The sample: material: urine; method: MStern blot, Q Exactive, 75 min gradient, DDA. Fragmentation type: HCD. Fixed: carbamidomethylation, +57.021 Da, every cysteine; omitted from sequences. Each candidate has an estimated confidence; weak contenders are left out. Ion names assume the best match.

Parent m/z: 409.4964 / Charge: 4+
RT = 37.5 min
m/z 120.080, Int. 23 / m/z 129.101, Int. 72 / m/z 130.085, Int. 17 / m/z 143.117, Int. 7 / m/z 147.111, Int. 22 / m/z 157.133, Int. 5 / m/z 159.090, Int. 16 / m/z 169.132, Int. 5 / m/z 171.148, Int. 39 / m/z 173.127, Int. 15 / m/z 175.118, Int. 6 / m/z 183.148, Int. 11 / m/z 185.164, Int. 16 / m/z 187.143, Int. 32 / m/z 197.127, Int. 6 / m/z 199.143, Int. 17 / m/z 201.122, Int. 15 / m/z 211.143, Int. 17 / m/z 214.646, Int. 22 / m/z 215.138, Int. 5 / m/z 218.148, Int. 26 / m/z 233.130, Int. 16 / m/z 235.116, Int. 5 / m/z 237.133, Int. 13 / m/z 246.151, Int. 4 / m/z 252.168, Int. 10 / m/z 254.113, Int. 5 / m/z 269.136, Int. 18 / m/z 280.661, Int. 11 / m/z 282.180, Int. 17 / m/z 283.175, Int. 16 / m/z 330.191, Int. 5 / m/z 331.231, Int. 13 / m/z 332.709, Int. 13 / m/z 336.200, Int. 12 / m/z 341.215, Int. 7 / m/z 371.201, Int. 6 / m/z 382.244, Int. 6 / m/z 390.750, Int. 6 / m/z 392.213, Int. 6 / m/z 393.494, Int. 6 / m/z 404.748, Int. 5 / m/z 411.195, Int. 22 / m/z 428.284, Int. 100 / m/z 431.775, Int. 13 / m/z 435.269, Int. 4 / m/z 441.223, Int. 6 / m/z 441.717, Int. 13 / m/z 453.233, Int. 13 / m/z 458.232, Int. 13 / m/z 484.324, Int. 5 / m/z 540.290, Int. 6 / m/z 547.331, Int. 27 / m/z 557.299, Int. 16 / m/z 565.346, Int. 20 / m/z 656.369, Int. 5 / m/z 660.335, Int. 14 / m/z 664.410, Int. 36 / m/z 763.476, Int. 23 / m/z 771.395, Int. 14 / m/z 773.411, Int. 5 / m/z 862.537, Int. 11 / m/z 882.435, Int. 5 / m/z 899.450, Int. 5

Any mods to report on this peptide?
Yes, specifically oxidation on M1.

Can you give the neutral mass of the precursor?
Take the m/z, subtract 1.00728, multiply what remains by 4, and you get 1633.956 Da.

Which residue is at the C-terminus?
K, lysine.

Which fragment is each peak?
147.111 (y1 +K) | 218.148 (y2 +A) | 331.231 (y3 +L) | 428.284 (y4 +P) | 214.646 (y4^2) | 565.346 (y5 +H) | 283.175 (y5^2) | 664.410 (y6 +V) | 332.709 (y6^2) | 763.476 (y7 +V) | 382.244 (y7^2) | 862.537 (y8 +V) | 431.775 (y8^2) | 660.335 (b6) | 773.411 (b7 +L) | 129.101 (y1-H2O) | 130.085 (y1-NH3) | 201.122 (y2-NH3) | 197.127 (b2-CH4SO) | 233.130 (a2) | 393.494 (parent-CH4SO^4) | 171.148 (internal VV-CO) | 183.148 (internal PL-CO) | 199.143 (internal VV) | 211.143 (internal PL) | 235.116 (internal HP) | 237.133 (internal VH) | 282.180 (internal PLA) | 336.200 (internal VVH) | 435.269 (internal VVVH)

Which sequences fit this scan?
* M[Oxidation]LKPSSLVVVHPLAK: 99%

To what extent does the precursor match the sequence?
Theoretical m/z 409.4970; mass error -1.5 ppm.